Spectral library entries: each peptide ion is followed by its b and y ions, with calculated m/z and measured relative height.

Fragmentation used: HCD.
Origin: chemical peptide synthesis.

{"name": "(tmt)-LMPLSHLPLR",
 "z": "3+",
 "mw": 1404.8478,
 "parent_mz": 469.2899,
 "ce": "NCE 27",
 "ions": [
  {"mz": 175.1190, "intensity": 120, "ann": "y1+"},
  {"mz": 288.2030, "intensity": 10, "ann": "y2+"},
  {"mz": 318.2030, "intensity": 460, "ann": "y5++"},
  {"mz": 343.2543, "intensity": 70, "ann": "b1+"},
  {"mz": 361.7190, "intensity": 220, "ann": "y6++"},
  {"mz": 385.2558, "intensity": 1000, "ann": "y3+"},
  {"mz": 454.7649, "intensity": 700, "ann": "b6++"},
  {"mz": 466.7874, "intensity": 70, "ann": "y8++"},
  {"mz": 474.2948, "intensity": 660, "ann": "b2+"},
  {"mz": 498.3398, "intensity": 520, "ann": "y4+"},
  {"mz": 511.3069, "intensity": 280, "ann": "b7++"},
  {"mz": 559.8333, "intensity": 10, "ann": "b8++"},
  {"mz": 571.3475, "intensity": 20, "ann": "b3+"},
  {"mz": 616.3754, "intensity": 50, "ann": "b9++"},
  {"mz": 635.3987, "intensity": 210, "ann": "y5+"},
  {"mz": 684.4316, "intensity": 240, "ann": "b4+"},
  {"mz": 722.4308, "intensity": 240, "ann": "y6+"},
  {"mz": 771.4636, "intensity": 420, "ann": "b5+"},
  {"mz": 835.5148, "intensity": 30, "ann": "y7+"},
  {"mz": 908.5225, "intensity": 20, "ann": "b6+"},
  {"mz": 932.5676, "intensity": 20, "ann": "y8+"}
]}

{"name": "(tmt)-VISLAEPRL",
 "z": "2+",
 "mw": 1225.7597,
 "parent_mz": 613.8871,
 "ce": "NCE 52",
 "ions": [
  {"mz": 132.1019, "intensity": 50, "ann": "y1+"},
  {"mz": 288.2030, "intensity": 90, "ann": "y2+"},
  {"mz": 329.2386, "intensity": 1000, "ann": "b1+"},
  {"mz": 385.2558, "intensity": 670, "ann": "y3+"},
  {"mz": 442.3227, "intensity": 430, "ann": "b2+"},
  {"mz": 529.3547, "intensity": 890, "ann": "b3+"},
  {"mz": 642.4388, "intensity": 270, "ann": "b4+"},
  {"mz": 713.4759, "intensity": 110, "ann": "b5+"},
  {"mz": 785.4516, "intensity": 70, "ann": "y7+"}
]}

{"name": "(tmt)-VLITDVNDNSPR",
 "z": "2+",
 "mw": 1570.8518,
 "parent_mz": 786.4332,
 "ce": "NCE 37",
 "ions": [
  {"mz": 175.1190, "intensity": 110, "ann": "y1+"},
  {"mz": 272.1717, "intensity": 220, "ann": "y2+"},
  {"mz": 329.2386, "intensity": 850, "ann": "b1+"},
  {"mz": 359.2037, "intensity": 90, "ann": "y3+"},
  {"mz": 442.3227, "intensity": 720, "ann": "b2+"},
  {"mz": 473.2467, "intensity": 1000, "ann": "y4+"},
  {"mz": 555.4067, "intensity": 380, "ann": "b3+"},
  {"mz": 588.2736, "intensity": 50, "ann": "y5+"},
  {"mz": 656.4544, "intensity": 130, "ann": "b4+"},
  {"mz": 702.3165, "intensity": 70, "ann": "y6+"},
  {"mz": 771.4814, "intensity": 580, "ann": "b5+"},
  {"mz": 801.3849, "intensity": 620, "ann": "y7+"},
  {"mz": 870.5498, "intensity": 130, "ann": "b6+"},
  {"mz": 916.4119, "intensity": 110, "ann": "y8+"},
  {"mz": 984.5927, "intensity": 60, "ann": "b7+"},
  {"mz": 1017.4596, "intensity": 300, "ann": "y9+"},
  {"mz": 1099.6196, "intensity": 200, "ann": "b8+"},
  {"mz": 1130.5437, "intensity": 250, "ann": "y10+"},
  {"mz": 1213.6626, "intensity": 60, "ann": "b9+"},
  {"mz": 1243.6277, "intensity": 410, "ann": "y11+"},
  {"mz": 1300.6946, "intensity": 40, "ann": "b10+"}
]}

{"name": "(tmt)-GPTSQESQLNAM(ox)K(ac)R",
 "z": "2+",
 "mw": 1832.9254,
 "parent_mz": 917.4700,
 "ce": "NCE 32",
 "ions": [
  {"mz": 175.1190, "intensity": 800, "ann": "y1+"},
  {"mz": 287.1917, "intensity": 1000, "ann": "b1+"},
  {"mz": 345.2245, "intensity": 320, "ann": "y2+"},
  {"mz": 384.2444, "intensity": 80, "ann": "b2+"},
  {"mz": 485.2921, "intensity": 390, "ann": "b3+"},
  {"mz": 492.2599, "intensity": 60, "ann": "y3+"},
  {"mz": 563.2970, "intensity": 70, "ann": "y4+"},
  {"mz": 572.3242, "intensity": 380, "ann": "b4+"},
  {"mz": 677.3399, "intensity": 160, "ann": "y5+"},
  {"mz": 700.3827, "intensity": 480, "ann": "b5+"},
  {"mz": 774.3777, "intensity": 130, "ann": "y13++"},
  {"mz": 790.4240, "intensity": 160, "ann": "y6+"},
  {"mz": 829.4253, "intensity": 920, "ann": "b6+"},
  {"mz": 830.4141, "intensity": 170, "ann": "b13++"},
  {"mz": 916.4573, "intensity": 350, "ann": "b7+"},
  {"mz": 1005.5146, "intensity": 270, "ann": "y8+"},
  {"mz": 1044.5159, "intensity": 500, "ann": "b8+"},
  {"mz": 1134.5571, "intensity": 90, "ann": "y9+"},
  {"mz": 1157.6000, "intensity": 370, "ann": "b9+"},
  {"mz": 1262.6157, "intensity": 110, "ann": "y10+"},
  {"mz": 1271.6429, "intensity": 430, "ann": "b10+"},
  {"mz": 1342.6801, "intensity": 310, "ann": "b11+"},
  {"mz": 1489.7155, "intensity": 70, "ann": "b12+"},
  {"mz": 1547.7483, "intensity": 90, "ann": "y13+"}
]}

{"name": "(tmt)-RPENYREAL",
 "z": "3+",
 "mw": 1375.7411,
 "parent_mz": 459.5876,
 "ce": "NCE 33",
 "ions": [
  {"mz": 132.1019, "intensity": 1000, "ann": "y1+"},
  {"mz": 193.6393, "intensity": 477, "ann": "b1++"},
  {"mz": 203.1390, "intensity": 364, "ann": "y2+"},
  {"mz": 306.6870, "intensity": 568, "ann": "b3++"},
  {"mz": 363.7084, "intensity": 409, "ann": "b4++"},
  {"mz": 386.2713, "intensity": 114, "ann": "b1+"},
  {"mz": 445.2401, "intensity": 523, "ann": "b5++"},
  {"mz": 483.3241, "intensity": 45, "ann": "b2+"},
  {"mz": 488.2827, "intensity": 205, "ann": "y4+"},
  {"mz": 496.2458, "intensity": 159, "ann": "y8++"},
  {"mz": 523.2906, "intensity": 68, "ann": "b6++"},
  {"mz": 623.3305, "intensity": 23, "ann": "b8++"},
  {"mz": 651.3461, "intensity": 318, "ann": "y5+"},
  {"mz": 765.3890, "intensity": 386, "ann": "y6+"},
  {"mz": 894.4316, "intensity": 45, "ann": "y7+"},
  {"mz": 991.4843, "intensity": 182, "ann": "y8+"}
]}

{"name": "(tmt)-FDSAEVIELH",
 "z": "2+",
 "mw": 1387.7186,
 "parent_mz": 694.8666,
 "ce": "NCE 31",
 "ions": [
  {"mz": 156.0768, "intensity": 1000, "ann": "y1+"},
  {"mz": 269.1608, "intensity": 350, "ann": "y2+"},
  {"mz": 377.2386, "intensity": 30, "ann": "b1+"},
  {"mz": 398.2034, "intensity": 110, "ann": "y3+"},
  {"mz": 492.2656, "intensity": 80, "ann": "b2+"},
  {"mz": 511.2875, "intensity": 50, "ann": "y4+"},
  {"mz": 579.2976, "intensity": 20, "ann": "b3+"},
  {"mz": 610.3559, "intensity": 20, "ann": "y5+"},
  {"mz": 650.3347, "intensity": 60, "ann": "b4+"},
  {"mz": 779.3773, "intensity": 400, "ann": "b5+"},
  {"mz": 878.4457, "intensity": 570, "ann": "b6+"},
  {"mz": 897.4677, "intensity": 10, "ann": "y8+"},
  {"mz": 991.5298, "intensity": 260, "ann": "b7+"},
  {"mz": 1120.5724, "intensity": 650, "ann": "b8+"},
  {"mz": 1233.6565, "intensity": 280, "ann": "b9+"}
]}

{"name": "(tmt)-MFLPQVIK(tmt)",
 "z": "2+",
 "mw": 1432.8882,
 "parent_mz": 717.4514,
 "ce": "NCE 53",
 "ions": [
  {"mz": 361.2107, "intensity": 1000, "ann": "b1+"},
  {"mz": 376.2757, "intensity": 240, "ann": "y1+"},
  {"mz": 407.2734, "intensity": 20, "ann": "y5++"},
  {"mz": 489.3598, "intensity": 100, "ann": "y2+"},
  {"mz": 508.2791, "intensity": 410, "ann": "b2+"},
  {"mz": 588.4282, "intensity": 40, "ann": "y3+"},
  {"mz": 621.3632, "intensity": 100, "ann": "b3+"},
  {"mz": 813.5396, "intensity": 20, "ann": "y5+"}
]}

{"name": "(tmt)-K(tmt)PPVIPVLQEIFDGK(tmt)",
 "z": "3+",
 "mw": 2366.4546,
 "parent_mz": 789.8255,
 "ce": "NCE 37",
 "ions": [
  {"mz": 294.2177, "intensity": 40, "ann": "b1++"},
  {"mz": 342.7441, "intensity": 50, "ann": "b2++"},
  {"mz": 376.2757, "intensity": 60, "ann": "y1+"},
  {"mz": 391.2704, "intensity": 10, "ann": "b3++"},
  {"mz": 433.2972, "intensity": 670, "ann": "y2+"},
  {"mz": 440.8047, "intensity": 660, "ann": "b4++"},
  {"mz": 497.3467, "intensity": 1000, "ann": "b5++"},
  {"mz": 545.8730, "intensity": 150, "ann": "b6++"},
  {"mz": 548.3242, "intensity": 300, "ann": "y3+"},
  {"mz": 587.4281, "intensity": 600, "ann": "b1+"},
  {"mz": 595.4073, "intensity": 540, "ann": "b7++"},
  {"mz": 651.9493, "intensity": 210, "ann": "b8++"},
  {"mz": 684.4809, "intensity": 20, "ann": "b2+"},
  {"mz": 687.8951, "intensity": 20, "ann": "y10++"},
  {"mz": 695.3926, "intensity": 550, "ann": "y4+"},
  {"mz": 715.9786, "intensity": 140, "ann": "b9++"},
  {"mz": 808.4766, "intensity": 270, "ann": "y5+"},
  {"mz": 880.6021, "intensity": 220, "ann": "b4+"},
  {"mz": 891.0242, "intensity": 20, "ann": "y14++"},
  {"mz": 937.5192, "intensity": 200, "ann": "y6+"},
  {"mz": 993.6861, "intensity": 360, "ann": "b5+"},
  {"mz": 1065.5778, "intensity": 130, "ann": "y7+"},
  {"mz": 1178.6619, "intensity": 90, "ann": "y8+"},
  {"mz": 1189.8073, "intensity": 50, "ann": "b7+"},
  {"mz": 1277.7302, "intensity": 20, "ann": "y9+"},
  {"mz": 1302.8914, "intensity": 30, "ann": "b8+"},
  {"mz": 1374.7831, "intensity": 110, "ann": "y10+"}
]}